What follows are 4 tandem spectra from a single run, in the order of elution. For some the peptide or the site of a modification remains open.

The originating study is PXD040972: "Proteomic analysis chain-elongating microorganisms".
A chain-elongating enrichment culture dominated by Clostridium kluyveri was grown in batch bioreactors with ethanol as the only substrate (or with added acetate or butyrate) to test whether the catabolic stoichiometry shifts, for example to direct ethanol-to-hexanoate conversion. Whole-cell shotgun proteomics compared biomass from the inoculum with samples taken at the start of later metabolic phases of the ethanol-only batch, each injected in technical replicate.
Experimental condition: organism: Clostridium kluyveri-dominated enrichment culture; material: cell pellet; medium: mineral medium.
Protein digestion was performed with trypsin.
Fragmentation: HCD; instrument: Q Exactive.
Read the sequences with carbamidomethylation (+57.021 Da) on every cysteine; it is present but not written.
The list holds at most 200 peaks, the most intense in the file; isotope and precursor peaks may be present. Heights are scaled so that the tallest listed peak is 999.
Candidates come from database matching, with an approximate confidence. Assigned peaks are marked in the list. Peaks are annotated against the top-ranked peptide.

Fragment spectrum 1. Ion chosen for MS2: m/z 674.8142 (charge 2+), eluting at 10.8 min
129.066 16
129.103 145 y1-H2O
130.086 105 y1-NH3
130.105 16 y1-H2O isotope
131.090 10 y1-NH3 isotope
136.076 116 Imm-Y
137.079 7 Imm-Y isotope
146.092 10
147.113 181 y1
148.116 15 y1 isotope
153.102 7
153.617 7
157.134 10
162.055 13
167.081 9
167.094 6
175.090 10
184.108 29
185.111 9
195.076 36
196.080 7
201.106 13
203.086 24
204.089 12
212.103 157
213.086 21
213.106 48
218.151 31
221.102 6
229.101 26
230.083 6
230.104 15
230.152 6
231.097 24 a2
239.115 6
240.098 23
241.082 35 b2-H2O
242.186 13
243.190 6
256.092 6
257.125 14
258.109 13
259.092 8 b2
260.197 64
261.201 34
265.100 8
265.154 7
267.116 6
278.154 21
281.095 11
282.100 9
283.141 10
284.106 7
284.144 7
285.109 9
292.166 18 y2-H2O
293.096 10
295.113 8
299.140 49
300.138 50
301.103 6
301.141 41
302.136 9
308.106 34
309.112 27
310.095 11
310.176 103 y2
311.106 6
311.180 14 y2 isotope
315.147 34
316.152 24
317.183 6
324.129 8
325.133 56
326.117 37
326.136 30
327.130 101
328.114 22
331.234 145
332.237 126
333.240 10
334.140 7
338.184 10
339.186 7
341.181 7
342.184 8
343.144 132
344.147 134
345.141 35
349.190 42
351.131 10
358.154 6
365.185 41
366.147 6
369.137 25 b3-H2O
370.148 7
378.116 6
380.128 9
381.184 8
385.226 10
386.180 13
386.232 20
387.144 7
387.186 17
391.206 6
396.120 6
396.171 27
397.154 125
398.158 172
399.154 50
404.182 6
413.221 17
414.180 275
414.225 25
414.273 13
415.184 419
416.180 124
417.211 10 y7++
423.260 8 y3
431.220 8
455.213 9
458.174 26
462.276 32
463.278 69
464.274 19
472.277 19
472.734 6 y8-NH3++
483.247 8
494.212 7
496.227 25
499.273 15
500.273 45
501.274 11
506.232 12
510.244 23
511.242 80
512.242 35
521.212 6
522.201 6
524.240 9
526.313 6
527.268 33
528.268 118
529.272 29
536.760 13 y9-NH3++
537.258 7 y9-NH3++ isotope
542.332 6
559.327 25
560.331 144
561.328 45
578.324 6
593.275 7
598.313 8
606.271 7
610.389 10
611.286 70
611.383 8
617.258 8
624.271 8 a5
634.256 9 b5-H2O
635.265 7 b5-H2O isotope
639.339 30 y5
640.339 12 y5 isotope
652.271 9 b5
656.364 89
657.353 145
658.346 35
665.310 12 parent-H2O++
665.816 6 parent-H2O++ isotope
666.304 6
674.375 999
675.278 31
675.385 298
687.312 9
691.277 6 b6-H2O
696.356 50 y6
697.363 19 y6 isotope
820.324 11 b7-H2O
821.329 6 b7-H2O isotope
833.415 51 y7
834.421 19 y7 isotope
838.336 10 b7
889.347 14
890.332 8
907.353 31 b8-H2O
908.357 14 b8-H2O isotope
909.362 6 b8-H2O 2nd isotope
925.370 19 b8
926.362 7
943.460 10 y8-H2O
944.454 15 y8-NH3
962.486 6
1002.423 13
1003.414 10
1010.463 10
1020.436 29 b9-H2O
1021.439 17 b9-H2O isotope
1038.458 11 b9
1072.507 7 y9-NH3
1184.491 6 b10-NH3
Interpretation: EEQQHGESIYK via the M+1 peak
Assignment confidence: 99%

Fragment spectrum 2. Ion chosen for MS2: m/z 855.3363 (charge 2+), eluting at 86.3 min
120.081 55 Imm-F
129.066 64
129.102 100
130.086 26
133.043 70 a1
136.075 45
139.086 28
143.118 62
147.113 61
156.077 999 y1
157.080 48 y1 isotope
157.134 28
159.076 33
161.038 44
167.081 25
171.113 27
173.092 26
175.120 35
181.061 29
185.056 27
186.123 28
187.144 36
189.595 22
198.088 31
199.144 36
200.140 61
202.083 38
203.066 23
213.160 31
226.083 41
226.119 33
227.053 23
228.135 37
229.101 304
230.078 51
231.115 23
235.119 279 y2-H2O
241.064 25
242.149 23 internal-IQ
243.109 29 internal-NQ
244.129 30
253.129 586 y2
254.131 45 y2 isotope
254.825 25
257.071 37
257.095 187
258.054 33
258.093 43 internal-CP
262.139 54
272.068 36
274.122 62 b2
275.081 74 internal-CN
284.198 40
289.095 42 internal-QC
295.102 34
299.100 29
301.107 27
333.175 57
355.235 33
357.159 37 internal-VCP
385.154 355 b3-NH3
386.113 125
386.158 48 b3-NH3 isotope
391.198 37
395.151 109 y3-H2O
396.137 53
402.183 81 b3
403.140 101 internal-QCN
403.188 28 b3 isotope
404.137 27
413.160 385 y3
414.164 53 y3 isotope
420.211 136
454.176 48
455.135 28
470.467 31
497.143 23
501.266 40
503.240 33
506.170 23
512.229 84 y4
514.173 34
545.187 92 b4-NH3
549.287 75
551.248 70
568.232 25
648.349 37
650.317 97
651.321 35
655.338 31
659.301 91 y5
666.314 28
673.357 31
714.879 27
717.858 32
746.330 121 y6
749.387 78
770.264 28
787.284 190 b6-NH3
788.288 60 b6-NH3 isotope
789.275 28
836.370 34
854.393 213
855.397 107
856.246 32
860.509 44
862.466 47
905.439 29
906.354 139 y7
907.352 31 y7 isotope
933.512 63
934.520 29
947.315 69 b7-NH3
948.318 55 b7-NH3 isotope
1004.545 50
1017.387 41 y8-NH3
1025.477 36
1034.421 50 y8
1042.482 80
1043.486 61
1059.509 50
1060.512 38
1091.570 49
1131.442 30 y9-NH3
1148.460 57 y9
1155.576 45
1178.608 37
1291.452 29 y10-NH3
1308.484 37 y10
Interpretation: CIQCNQCSFVCPH
Assignment confidence: 99%

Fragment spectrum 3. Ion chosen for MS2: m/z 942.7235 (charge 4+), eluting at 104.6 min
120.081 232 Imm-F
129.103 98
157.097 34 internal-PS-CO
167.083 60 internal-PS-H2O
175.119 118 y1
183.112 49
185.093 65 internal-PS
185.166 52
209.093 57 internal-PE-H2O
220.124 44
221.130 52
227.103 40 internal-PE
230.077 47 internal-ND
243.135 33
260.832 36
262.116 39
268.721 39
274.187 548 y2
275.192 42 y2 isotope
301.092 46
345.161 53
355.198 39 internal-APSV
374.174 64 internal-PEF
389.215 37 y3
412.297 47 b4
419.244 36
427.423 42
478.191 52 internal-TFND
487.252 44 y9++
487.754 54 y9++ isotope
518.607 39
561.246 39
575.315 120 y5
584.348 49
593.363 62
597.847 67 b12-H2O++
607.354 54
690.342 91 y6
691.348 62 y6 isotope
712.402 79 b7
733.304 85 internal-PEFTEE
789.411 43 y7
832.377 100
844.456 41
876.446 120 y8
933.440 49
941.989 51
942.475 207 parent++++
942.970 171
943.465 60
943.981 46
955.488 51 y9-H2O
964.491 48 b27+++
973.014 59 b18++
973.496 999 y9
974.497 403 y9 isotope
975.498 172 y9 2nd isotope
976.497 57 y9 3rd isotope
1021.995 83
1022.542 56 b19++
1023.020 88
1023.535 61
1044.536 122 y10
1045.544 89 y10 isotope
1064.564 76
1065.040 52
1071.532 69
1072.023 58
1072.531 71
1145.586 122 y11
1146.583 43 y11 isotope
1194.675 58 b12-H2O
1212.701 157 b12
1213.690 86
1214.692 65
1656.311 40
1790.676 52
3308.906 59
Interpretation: KGILNADKASTIPEFTEEVTFNDTTAPSVDSVDVR via the M+1 peak
Assignment confidence: 85%

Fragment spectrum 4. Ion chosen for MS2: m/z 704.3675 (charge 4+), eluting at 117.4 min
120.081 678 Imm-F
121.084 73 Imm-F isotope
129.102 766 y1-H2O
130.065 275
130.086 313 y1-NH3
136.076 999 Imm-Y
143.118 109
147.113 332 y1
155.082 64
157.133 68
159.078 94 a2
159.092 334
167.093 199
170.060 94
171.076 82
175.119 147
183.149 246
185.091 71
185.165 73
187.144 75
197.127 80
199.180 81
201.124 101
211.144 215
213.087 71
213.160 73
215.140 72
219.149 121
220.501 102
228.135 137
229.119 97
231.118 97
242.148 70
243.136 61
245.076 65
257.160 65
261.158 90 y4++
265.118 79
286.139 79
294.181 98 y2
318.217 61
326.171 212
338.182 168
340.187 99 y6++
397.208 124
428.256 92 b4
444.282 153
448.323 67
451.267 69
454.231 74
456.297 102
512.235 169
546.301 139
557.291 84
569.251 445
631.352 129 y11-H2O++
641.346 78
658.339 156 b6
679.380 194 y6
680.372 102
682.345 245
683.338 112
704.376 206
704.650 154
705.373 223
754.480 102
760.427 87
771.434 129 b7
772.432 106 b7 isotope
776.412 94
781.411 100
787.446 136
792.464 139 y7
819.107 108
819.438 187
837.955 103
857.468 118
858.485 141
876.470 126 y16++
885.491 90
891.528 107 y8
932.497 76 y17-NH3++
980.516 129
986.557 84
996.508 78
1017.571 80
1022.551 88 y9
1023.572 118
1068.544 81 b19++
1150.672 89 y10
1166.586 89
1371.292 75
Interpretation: DAKITEIYEGTSQVQ(deam)KMVISANLFK
Assignment confidence: 45%
Also possible: DAKITEIYEGTSQ(deam)VQKMVISANLFK (prob. 45%)